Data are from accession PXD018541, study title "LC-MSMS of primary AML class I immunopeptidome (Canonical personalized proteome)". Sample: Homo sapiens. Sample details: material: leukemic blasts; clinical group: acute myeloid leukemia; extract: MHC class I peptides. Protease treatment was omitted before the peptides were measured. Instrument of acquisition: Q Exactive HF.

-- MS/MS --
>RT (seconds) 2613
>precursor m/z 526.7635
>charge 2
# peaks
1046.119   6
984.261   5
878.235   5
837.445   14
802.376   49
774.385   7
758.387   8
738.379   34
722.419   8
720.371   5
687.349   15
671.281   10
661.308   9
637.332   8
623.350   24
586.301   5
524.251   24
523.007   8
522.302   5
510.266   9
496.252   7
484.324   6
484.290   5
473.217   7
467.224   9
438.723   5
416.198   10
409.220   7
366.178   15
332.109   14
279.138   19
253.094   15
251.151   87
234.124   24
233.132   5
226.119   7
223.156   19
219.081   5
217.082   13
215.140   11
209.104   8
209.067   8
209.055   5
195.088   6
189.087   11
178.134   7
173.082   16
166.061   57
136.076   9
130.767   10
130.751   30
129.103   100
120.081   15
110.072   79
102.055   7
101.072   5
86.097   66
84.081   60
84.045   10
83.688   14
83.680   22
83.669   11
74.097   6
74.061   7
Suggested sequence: IHDTLGHM(+15.99)L
P(correct): 0.99
Mods: oxidation on M8
Mass error: +0.4 ppm
Explained intensity: 43%
Protein match: HEAT repeat-containing protein 5B (HEATR5B, Q9P2D3)
Organism: Homo sapiens
Marked peaks:
251.151 → b2
110.072 → immonium H
86.097 → immonium L/I
802.376 → y7
738.379 → y7-64
623.350 → y6-64
223.156 → a2
279.138 → y2
366.178 → b3
687.349 → y6
215.140 → y2-64
416.198 → y3
467.224 → b4
637.332 → b6
74.061 → immonium T
473.217 → y4
409.220 → y4-64
774.385 → b7
522.302 → y5-64
586.301 → y5